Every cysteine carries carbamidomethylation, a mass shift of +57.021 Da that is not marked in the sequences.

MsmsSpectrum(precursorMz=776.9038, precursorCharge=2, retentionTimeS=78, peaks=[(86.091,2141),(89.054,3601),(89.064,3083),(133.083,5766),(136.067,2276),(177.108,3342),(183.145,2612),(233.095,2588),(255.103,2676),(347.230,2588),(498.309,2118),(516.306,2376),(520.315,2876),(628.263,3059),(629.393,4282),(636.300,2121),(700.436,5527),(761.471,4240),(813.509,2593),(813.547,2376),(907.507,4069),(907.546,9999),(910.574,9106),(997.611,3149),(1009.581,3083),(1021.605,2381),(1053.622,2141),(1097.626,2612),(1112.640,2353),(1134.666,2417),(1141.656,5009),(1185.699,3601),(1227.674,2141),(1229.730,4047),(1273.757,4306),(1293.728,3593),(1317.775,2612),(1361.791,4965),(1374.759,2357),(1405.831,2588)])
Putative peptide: EMASNIFGAIATSLK
Match confidence: uncertain, 60%
Precursor neutral mass: 1551.793 Da
Peak assignments: {"y3+": 347.230, "y11+": 1134.666, "b6-H2O+": 628.263, "a2+": 233.095}

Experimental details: Digest: trypsin.